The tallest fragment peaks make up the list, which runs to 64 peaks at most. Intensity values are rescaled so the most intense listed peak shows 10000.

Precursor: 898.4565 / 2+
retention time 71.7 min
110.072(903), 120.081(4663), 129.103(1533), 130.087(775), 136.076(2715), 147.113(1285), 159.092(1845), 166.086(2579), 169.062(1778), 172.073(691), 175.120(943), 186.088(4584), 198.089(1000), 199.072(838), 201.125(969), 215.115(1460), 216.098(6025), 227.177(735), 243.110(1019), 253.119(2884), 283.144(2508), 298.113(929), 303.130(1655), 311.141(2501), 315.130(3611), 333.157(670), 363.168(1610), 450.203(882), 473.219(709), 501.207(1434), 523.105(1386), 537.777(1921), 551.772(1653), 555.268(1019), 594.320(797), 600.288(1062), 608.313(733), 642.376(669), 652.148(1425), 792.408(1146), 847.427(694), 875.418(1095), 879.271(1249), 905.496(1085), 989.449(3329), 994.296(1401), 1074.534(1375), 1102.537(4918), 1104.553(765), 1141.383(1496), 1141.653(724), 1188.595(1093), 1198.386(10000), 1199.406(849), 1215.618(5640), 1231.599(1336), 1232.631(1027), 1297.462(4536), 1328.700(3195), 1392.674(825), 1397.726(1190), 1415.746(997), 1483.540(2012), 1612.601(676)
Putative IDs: {"YFIEQGHNILLSQSF": "99%"}
Calculated monoisotopic mass: 1794.8941 Da
Bond coverage: 9 of 14
Observed mass: 1794.898 Da
Termini: one end was not made by the enzyme
Peak annotations: [(166.09, "y1"), (253.12, "y2"), (311.14, "b2"), (875.42, "b7"), (989.45, "b8"), (1102.54, "b9"), (551.77, "b9^2"), (1215.62, "b10"), (608.31, "b10^2"), (1328.70, "b11"), (1415.75, "b12"), (363.17, "y3-18"), (450.20, "y4-18"), (1397.73, "b12-18"), (283.14, "a2"), (1074.53, "a9"), (303.13, "int. SQS"), (315.13, "int. EQG"), (110.07, "imm H"), (120.08, "imm F"), (136.08, "imm Y")]

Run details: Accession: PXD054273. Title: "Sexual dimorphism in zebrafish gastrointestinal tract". organism=Danio rerio. GI tract homogenized in 1% SDS with sonication; proteins run ~2 cm into 12% SDS-PAGE, in-gel reduction, alkylation and trypsin digestion; peptides extracted with formic acid/acetonitrile; label-free LC-MS/MS on Q Exactive HF. Sample details: material: gastrointestinal tract. Digested with trypsin. How were the spectra acquired? On Q Exactive HF, using HCD.